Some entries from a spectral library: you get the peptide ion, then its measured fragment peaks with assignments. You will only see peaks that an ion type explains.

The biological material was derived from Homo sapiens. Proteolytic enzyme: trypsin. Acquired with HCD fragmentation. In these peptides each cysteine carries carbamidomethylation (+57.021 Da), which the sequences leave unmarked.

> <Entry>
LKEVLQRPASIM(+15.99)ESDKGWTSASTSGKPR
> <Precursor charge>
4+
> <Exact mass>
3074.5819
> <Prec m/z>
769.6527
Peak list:
242.187:0.348 b2
272.173:0.090 y2
371.230:0.210 b3
457.289:0.099 y4
470.299:0.092 b4
544.323:0.149 y5
645.371:0.139 y6
681.862:0.103 y13++
732.403:0.256 y7
741.384:0.184 y27++++
741.636:0.273 y27++++ 13C
741.886:0.262 y27++++ 13C2
753.659:0.197 precursor-CH4SO++++
753.906:0.286 precursor-CH4SO++++ 13C
754.157:0.264 precursor-CH4SO++++ 13C2
765.159:0.096 precursor-H2O++++
765.405:0.192 precursor-NH3++++
765.652:0.258 precursor-NH3++++ 13C
789.061:0.077 y22+++
803.442:0.137 y8
831.750:0.165 y23+++
848.441:0.116 b15-H2O++
869.441:0.240 y24+++
890.472:0.251 y9
902.464:0.360 y25+++
945.485:1.000 y26+++
991.523:0.231 y10
1234.618:0.130 y12
Conf.: 0.99

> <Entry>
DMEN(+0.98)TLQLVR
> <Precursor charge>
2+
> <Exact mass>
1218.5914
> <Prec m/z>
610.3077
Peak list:
175.121:0.258 y1
185.167:0.080 int. LV-CO
213.162:0.076 int. LV
215.141:0.053 int. TL
219.082:1.000 a2
229.066:0.047 b2-H2O
242.152:0.050 int. LQ
247.077:0.358 b2
274.190:0.154 y2
376.121:0.075 b3
387.275:0.255 y3
498.309:0.052 y4-NH3
515.336:0.336 y4
628.420:0.408 y5
826.490:0.048 y7-H2O
827.476:0.064 y7-NH3
844.498:0.888 y7
955.531:0.180 y8-H2O
973.541:0.622 y8
Conf.: 0.99

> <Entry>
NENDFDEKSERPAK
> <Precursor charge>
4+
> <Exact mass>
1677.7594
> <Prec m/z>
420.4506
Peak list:
102.056:0.548 imm(E)
120.082:1.000 imm(F)
129.103:0.573 y1-H2O
130.087:0.188 y1-NH3
147.114:0.164 y1
216.100:0.191 a2
226.084:0.182 b2-H2O
227.067:0.176 b2-NH3
315.513:0.230 y8+++
344.195:0.359 y6++
353.855:0.361 y9+++
378.135:0.187 int. DFD
402.879:0.351 y10+++
408.243:0.222 y7++
441.219:0.352 y11+++
463.761:0.200 y8-H2O++
472.766:0.248 y8++
521.772:0.167 y9-NH3++
530.279:0.494 y9++
603.815:0.282 y10++
661.329:0.177 y11++
687.385:0.456 y6
Conf.: 0.99